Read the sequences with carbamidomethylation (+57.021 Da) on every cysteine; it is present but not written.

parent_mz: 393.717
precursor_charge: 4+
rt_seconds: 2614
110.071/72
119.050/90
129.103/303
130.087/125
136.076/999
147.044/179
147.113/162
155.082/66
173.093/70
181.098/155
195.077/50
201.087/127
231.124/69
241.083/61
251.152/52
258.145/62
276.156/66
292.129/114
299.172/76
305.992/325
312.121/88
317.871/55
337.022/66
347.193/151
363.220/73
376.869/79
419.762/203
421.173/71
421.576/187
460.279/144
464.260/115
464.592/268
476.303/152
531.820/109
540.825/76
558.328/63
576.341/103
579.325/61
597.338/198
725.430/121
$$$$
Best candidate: YQEAELLKHLAEK - 99%
Modifications: none | Bond coverage: 11 of 12 | From protein: Stathmin-4 (STMN4, Q9H169) | Location: 107-119 | Precursor neutral mass: 1570.839 Da | Order not fixed by the main ion series: Y1-Q2
Peaks accounted for: y1 +K (147.11) | y2 +E (276.16) | y3 +A (347.19) | y4 +L (460.28) | y5 +H (597.34) | y5++ (299.17) | y6 +K (725.43) | y6++ (363.22) | y7++ +L (419.76) | y8++ +L (476.30) | y8+++ (317.87) | y9++ +E (540.83) | y10++ +A (576.34) | b2 +YQ (292.13) | b3 +E (421.17) | y1-H2O (129.10) | y1-NH3 (130.09) | y2-H2O (258.15) | y5-H2O (579.33) | y9-H2O++ (531.82) | EA-CO internal (173.09) | EA internal (201.09) | HL internal (251.15) | H immonium (110.07) | Y immonium (136.08)

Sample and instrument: The sample was obtained from Homo sapiens. Protein digestion was performed with trypsin. Tandem mass spectra were obtained by HCD.